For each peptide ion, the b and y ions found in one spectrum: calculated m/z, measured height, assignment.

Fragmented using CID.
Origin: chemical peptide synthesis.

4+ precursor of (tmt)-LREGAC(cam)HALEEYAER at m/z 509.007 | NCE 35
175.119:4 (y1)
269.635:2 (y4++)
304.162:6 (y2)
314.703:1 (b3++)
351.854:43 (b7+++)
375.199:100 (y3)
398.677:1 (y6++)
413.227:36 (b9+++)
450.203:2 (y11+++)
455.219:6 (y7++)
456.241:70 (b10+++)
458.747:11 (b6++)
469.210:1 (y12+++)
499.355:34 (b2)
527.277:95 (b7++)
538.262:28 (y4)
553.610:13 (b12+++)
559.267:1 (y9++)
562.795:80 (b8++)
564.258:15 (y14+++)
577.289:5 (b13+++)
619.337:22 (b9++)
620.303:10 (b14+++)
667.305:33 (y5)
674.801:2 (y11++)
683.859:18 (b10++)
685.419:7 (b4)
748.380:20 (b11++)
796.347:43 (y6)
829.912:2 (b12++)
909.431:14 (y7)
980.468:1 (y8)

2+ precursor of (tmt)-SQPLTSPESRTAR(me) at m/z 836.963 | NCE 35
260.172:3 (y2)
317.202:22 (b1)
361.219:5 (y3)
415.728:8 (y7++)
445.261:79 (b2)
509.767:5 (y9++)
517.320:8 (y4)
542.314:8 (b3)
566.309:3 (y10++)
604.353:69 (y5)
614.836:33 (y11++)
655.398:43 (b4)
656.857:17 (b10++)
678.865:23 (y12++)
707.380:11 (b11++)
733.395:14 (y6)
742.899:69 (b12++)
756.445:55 (b5)
830.448:4 (y7)
843.477:28 (b6)
917.480:23 (y8)
940.530:4 (b7)
1018.528:17 (y9)
1069.573:100 (b8)
1131.612:4 (y10)
1156.605:5 (b9)
1228.664:36 (y11)
1312.706:3 (b10)
1356.723:4 (y12)
1413.754:5 (b11)
1484.791:44 (b12)

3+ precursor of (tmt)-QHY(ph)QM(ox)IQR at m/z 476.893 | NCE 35
175.119:29 (y1)
208.634:2 (y3++)
248.147:37 (b2++)
303.178:27 (y2)
346.181:8 (y5++)
358.229:24 (b1)
369.662:79 (b3++)
416.262:40 (y3)
433.692:90 (b4++)
467.696:100 (y6++)
495.288:87 (b2)
507.209:44 (b5++)
536.226:12 (y7++)
563.297:57 (y4)
627.781:49 (b7++)
691.356:31 (y5)
738.317:10 (b3)
866.376:5 (b4)
934.385:13 (y6)

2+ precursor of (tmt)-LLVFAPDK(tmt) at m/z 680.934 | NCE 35
343.254:38 (b1)
376.276:82 (y1)
456.338:65 (b2)
491.303:3 (y2)
555.407:87 (b3)
588.355:100 (y3)
659.393:52 (y4)
702.475:59 (b4)
773.512:80 (b5)
806.461:98 (y5)
905.529:53 (y6)
985.592:56 (b7)
1018.613:45 (y7)

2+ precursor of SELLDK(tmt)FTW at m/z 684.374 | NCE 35
205.097:5 (y1)
217.082:4 (b2)
306.145:22 (y2)
330.166:11 (b3)
443.250:6 (b4)
453.213:8 (y3)
458.271:3 (b6++)
519.795:6 (y6++)
531.805:13 (b7++)
558.277:5 (b5)
576.337:16 (y7++)
582.329:100 (b8++)
640.858:3 (y8++)
810.471:10 (y4)
915.535:34 (b6)
925.498:27 (y5)
1038.582:10 (y6)
1062.603:51 (b7)
1151.666:3 (y7)
1163.651:12 (b8)

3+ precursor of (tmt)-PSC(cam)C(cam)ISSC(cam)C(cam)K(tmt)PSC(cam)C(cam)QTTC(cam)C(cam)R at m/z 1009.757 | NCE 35
327.223:3 (b1)
335.150:4 (y2)
414.255:7 (b2)
495.180:8 (y3)
573.201:1 (y8++)
574.286:7 (b3)
596.228:11 (y4)
616.717:1 (y9++)
665.244:4 (y10++)
697.276:12 (y5)
734.316:18 (b4)
825.334:11 (y6)
843.873:18 (y11++)
847.400:24 (b5)
849.895:75 (b10++)
898.422:7 (b11++)
923.888:21 (y12++)
934.432:18 (b6)
941.938:19 (b12++)
985.365:26 (y7)
1021.464:10 (b7)
1047.419:17 (y14++)
1090.935:36 (y15++)
1101.969:11 (b14++)
1145.396:11 (y8)
1147.477:14 (y16++)
1165.998:22 (b15++)
1181.495:10 (b8)
1216.522:18 (b16++)
1227.493:14 (y17++)
1232.427:11 (y9)
1267.045:18 (b17++)
1307.508:14 (y18++)
1329.480:100 (y10)
1341.526:12 (b9)
1347.061:8 (b18++)
1351.024:19 (y19++)
1427.076:33 (b19++)
1686.738:1 (y11)
1698.784:7 (b10)
1846.769:3 (y12)

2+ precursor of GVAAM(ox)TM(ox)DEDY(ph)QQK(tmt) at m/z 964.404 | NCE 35
376.276:100 (y1)
446.207:17 (b5)
504.334:64 (y2)
547.254:6 (b6)
617.763:4 (y7++)
632.393:72 (y3)
691.281:6 (y8++)
694.290:12 (b7)
741.805:8 (y9++)
809.317:32 (b8)
815.322:74 (y10++)
850.841:21 (y11++)
875.423:72 (y4)
935.894:42 (y13++)
938.359:60 (b9)
990.450:63 (y5)
1053.386:22 (b10)
1119.492:16 (y6)
1234.519:75 (y7)
1296.416:8 (b11)
1381.554:25 (y8)
1424.475:15 (b12)
1482.602:27 (y9)
1552.533:9 (b13)
1771.712:2 (y12)

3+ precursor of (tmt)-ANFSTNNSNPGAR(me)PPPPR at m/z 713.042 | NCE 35
272.172:4 (y2)
282.169:13 (y5++)
301.207:8 (b1)
367.227:7 (y6++)
369.224:10 (y3)
402.746:3 (y7++)
415.250:16 (b2)
431.256:2 (y8++)
466.277:17 (y4)
479.783:21 (y9++)
536.804:6 (y10++)
562.319:17 (b3)
563.330:100 (y5)
580.320:17 (y11++)
637.342:9 (y12++)
649.351:38 (b4)
694.363:29 (y13++)
733.447:7 (y6)
744.887:10 (y14++)
750.398:15 (b5)
787.897:35 (b13++)
788.403:49 (y15++)
804.484:7 (y7)
836.424:5 (b14++)
861.505:14 (y8)
864.441:17 (b6)
884.950:7 (b15++)
918.959:45 (y17++)
933.476:12 (b16++)
958.558:10 (y9)
978.484:10 (b7)
982.003:25 (b17++)
1065.516:6 (b8)
1179.559:29 (b9)
1333.633:1 (b11)
1387.719:1 (y13)
1404.671:3 (b12)